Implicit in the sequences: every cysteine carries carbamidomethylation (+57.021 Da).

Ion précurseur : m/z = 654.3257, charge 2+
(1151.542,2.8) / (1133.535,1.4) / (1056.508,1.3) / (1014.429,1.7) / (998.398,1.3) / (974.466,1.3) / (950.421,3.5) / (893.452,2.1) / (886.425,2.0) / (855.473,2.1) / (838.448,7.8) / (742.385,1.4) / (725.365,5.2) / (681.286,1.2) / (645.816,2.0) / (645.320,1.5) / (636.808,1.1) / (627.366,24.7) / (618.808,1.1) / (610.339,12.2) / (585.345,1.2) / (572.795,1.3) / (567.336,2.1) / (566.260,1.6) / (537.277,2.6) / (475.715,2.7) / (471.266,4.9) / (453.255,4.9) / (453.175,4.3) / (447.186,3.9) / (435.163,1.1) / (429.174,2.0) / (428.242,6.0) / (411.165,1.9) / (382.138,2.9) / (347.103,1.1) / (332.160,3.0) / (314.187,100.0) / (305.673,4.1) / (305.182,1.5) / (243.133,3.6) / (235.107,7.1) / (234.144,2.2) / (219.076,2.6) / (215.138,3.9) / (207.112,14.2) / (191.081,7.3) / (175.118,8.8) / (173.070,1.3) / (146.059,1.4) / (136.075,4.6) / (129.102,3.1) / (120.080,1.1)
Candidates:
1. AYW[Dioxidation]LDPAQRR - 90%
Modifications: dioxidation on W3
Chemical formula: C58H86N18O17
Mass error: -3.8 ppm
Backbone bonds with an ion: 6 of 9
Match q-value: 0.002
Precursor neutral mass: 1306.637 Da
Order not shown by the fragments: P6-R9
What each peak is: 314.19 (y5^2+); 627.37 (y5); 207.11 (a2); 610.34 (y5-17); 175.12 (y1); 838.45 (y7-17); 235.11 (b2); 428.24 (y7^2+); 725.37 (y6-17); 453.26 (internal-PAQR); 136.08 (imm Y); 453.18 (b3); 305.67 (y5-17^2+); 447.19 (internal-W[Dioxidation]LD); 332.16 (internal-W[Dioxidation]L); 382.14 (internal-YW[Dioxidation]); 537.28 (y8^2+); 855.47 (y7); 645.82 (precursor-17^2+); 566.26 (b4); 645.32 (precursor-18^2+); 1133.54 (b9); 681.29 (b5); 435.16 (b3-18); 618.81 (y9^2+)

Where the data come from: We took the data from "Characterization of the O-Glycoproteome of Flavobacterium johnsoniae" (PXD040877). Taxonomy: Flavobacterium johnsoniae UW101. Conditions of this sample: strain: UW101; extract: SDS-PAGE gel bands, trypsin digest. The digesting enzyme was trypsin. Instrument for these spectra: Orbitrap Fusion Lumos.